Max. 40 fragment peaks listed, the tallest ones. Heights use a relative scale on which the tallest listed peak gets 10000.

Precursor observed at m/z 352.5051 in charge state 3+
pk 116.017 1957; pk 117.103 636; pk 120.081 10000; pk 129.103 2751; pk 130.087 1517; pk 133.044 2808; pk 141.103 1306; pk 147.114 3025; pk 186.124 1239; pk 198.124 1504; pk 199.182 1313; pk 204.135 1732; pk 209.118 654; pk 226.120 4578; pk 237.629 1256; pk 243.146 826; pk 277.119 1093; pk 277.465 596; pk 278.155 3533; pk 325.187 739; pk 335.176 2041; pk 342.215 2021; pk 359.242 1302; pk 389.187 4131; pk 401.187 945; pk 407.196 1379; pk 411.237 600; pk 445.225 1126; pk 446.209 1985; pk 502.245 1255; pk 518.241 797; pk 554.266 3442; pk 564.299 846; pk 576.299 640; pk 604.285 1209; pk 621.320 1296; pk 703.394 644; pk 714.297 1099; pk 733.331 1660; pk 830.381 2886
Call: (cam)-GKVC(cam)FEMK
P(correct): 0.60
Alternatives: GK(cam)VC(cam)FEMK 0.10
Ions assigned for the leading candidate: 147.114 is y1+, 278.155 is y2+, 407.196 is y3+, 554.266 is y4+, 714.297 is y5+, 243.146 is b2+, 342.215 is b3+, 502.245 is b4+, 129.103 is y1-H2O+, 130.087 is y1-NH3+, 389.187 is y3-H2O+, 226.120 is b2-NH3+, 325.187 is b3-NH3+, 277.119 is FE internal, 120.081 is imm(F), 133.044 is imm(C(cam))

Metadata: Species sampled: Homo sapiens. The digestion used trypsin. MS used: Orbitrap Exploris 480. These are deconvoluted peaks, so an ion of higher charge, the precursor included, can appear at its 1+ m/z.